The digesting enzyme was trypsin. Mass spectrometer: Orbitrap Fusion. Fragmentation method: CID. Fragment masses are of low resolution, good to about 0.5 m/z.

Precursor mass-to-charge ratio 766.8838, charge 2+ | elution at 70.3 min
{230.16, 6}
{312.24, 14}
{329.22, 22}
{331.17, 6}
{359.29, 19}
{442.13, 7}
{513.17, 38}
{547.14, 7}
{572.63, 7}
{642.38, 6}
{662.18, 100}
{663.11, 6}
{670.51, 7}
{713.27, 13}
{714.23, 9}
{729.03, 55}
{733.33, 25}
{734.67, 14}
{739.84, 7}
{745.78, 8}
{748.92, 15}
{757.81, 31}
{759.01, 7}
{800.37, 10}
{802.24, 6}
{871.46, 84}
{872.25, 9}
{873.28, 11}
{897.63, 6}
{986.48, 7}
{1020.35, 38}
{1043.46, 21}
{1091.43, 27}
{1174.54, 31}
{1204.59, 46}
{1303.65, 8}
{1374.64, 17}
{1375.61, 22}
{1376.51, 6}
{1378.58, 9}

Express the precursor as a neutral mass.
Computed: 1531.753 Da. Method: (m/z − 1.00728) × 2.

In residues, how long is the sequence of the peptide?
The peptide is 13 residues long.

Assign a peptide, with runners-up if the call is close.
  (tmt)-EMGDASAEALPGR	99%

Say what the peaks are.
329.22 y3; 442.13 y4; 513.17 y5; 642.38 y6; 713.27 y7; 800.37 y8; 871.46 y9; 986.48 y10; 1043.46 y11; 1174.54 y12; 359.29 b1; 547.14 b3; 662.18 b4; 733.33 b5; 1020.35 b8; 1091.43 b9; 1204.59 b10; 312.24 y3-NH3; 802.24 b6-H2O; 873.28 b7-H2O; 331.17 a1; 757.81 prec-H2O 2+; 663.11 b4 isotope

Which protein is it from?
DnaJ shv (PAPYR_5254, A0ABQ8UJH6), residues 229 to 241.